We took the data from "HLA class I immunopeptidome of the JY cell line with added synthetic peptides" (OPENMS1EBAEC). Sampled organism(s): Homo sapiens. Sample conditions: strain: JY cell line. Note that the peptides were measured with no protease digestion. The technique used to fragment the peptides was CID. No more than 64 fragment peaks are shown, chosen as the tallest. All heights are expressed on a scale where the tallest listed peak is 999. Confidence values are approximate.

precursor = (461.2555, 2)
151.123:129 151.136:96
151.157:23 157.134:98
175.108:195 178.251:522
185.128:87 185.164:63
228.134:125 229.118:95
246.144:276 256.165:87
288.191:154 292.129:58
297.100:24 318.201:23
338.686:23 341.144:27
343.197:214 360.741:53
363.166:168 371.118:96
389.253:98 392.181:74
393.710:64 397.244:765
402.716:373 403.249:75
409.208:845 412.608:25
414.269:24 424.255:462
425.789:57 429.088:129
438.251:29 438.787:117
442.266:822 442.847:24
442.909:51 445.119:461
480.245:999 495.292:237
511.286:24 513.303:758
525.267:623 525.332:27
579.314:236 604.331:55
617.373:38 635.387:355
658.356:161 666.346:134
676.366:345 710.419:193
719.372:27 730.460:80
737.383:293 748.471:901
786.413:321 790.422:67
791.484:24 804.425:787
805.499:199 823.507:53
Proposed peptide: ALASVAYQV, confident, 99%
Monoisotopic mass: 920.4967 Da | Precursor mass error: -0.3 ppm | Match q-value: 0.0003 | From protein: ABI gene family member 3 (ABI3, Q9P2A4) | Species: Homo sapiens | Observed mass: 920.496 Da | Order taken from the database: A1-L2
Fragment matches: 480.25: y4, 409.21: y3, 442.27: b5, 804.43: b8, 513.30: b6, 424.26: b5-H2O, 676.37: b7, 786.41: b8-H2O, 737.38: y7, 246.14: y2, 495.29: b6-H2O, 579.31: y5, 343.20: b4, 363.17: int AYQ, 658.36: b7-H2O, 666.35: y6, 228.13: y2-H2O, 157.13: a2, 229.12: y2-NH3, 185.13: b2, 256.17: b3, 392.18: y3-NH3, 292.13: int YQ, 719.37: y7-H2O, 414.27: a5
Likely also present: VLAHTILGV (2+, m/z 461.79): 175.11: y2, 288.19: y3, 635.39: b6, 710.42: y7, 748.47: b7, 823.51: y8